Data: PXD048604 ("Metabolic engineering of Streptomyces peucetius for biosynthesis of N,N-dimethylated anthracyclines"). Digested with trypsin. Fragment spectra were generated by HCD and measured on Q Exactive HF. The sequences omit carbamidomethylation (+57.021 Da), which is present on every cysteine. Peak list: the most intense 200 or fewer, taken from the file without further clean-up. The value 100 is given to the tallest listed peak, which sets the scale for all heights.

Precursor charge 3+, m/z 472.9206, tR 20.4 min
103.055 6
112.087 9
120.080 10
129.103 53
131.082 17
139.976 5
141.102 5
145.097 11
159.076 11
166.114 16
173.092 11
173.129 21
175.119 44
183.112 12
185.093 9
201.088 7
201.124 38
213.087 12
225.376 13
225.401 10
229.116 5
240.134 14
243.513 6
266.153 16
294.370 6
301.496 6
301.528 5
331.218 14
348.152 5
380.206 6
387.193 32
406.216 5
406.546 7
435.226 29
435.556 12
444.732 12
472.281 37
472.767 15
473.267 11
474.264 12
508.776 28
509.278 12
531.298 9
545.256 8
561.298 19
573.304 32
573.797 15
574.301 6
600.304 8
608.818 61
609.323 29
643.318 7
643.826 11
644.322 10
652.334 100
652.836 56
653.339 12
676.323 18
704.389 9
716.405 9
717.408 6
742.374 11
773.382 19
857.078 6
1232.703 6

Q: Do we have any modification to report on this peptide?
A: Modifications to report: none.

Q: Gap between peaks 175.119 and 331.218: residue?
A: The gap equals 156.099 and corresponds to arginine (R), which has a residue mass of 156.101.

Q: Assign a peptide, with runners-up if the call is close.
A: ISAEKEVEAERR
Probability: 99%

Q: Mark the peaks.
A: y1 +R = 175.119, y2 +R = 331.218, y2++ = 166.114, y4 +AE = 531.298, y4++ = 266.153, y6++ +VE = 380.206, y7++ +E = 444.732, y8++ +K = 508.776, y9++ +E = 573.304, y10++ +A = 608.818, y10+++ = 406.216, y11++ +S = 652.334, y11+++ = 435.226, b2 +IS = 201.124, y5-NH3 = 643.318, y6-NH3 = 742.374, y10-NH3++ = 600.304, y11-NH3++ = 643.826, b2-H2O = 183.112, a2 = 173.129, int. SA-CO = 131.082, int. SA = 159.076, int. AE-CO = 173.092, int. AE = 201.088, imm(R-NH3) = 112.087, y11+++ iso1 = 435.556, y8++ iso1 = 509.278, y10++ iso1 = 609.323, y11-NH3++ iso1 = 644.322, y11++ iso1 = 652.836, y11++ iso2 = 653.339